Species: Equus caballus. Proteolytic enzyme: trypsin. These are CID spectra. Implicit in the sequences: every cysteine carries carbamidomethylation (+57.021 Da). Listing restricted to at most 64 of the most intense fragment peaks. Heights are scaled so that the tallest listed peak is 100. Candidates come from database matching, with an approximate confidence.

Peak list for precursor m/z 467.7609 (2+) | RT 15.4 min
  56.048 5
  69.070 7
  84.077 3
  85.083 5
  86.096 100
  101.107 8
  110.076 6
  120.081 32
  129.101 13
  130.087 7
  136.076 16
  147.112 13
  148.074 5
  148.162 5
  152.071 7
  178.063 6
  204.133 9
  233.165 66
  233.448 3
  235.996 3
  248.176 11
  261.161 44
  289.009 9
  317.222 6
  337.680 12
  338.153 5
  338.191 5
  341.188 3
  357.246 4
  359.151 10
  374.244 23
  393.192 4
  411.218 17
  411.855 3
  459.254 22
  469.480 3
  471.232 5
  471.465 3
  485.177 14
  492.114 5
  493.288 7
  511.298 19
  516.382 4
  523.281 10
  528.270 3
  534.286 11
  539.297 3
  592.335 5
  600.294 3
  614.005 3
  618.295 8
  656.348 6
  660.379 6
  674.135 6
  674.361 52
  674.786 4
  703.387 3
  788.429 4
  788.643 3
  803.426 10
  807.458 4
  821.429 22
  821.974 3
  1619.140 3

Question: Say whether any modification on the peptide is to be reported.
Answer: No.

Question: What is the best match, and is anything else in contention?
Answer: LFYHGLGK - 99%

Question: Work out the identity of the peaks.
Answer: 86.10 = imm L/I, 101.11 = imm K, 120.08 = imm F, 129.10 = y1-H2O, 130.09 = y1-NH3, 136.08 = imm Y, 147.11 = y1, 204.13 = y2, 233.17 = a2, 261.16 = b2, 317.22 = y3, 337.68 = y6²⁺, 374.24 = y4, 411.22 = y7²⁺, 459.25 = p-NH3²⁺, 471.23 = int YHGL, 511.30 = y5, 600.29 = b5-H2O, 618.30 = b5, 674.36 = y6, 821.43 = y7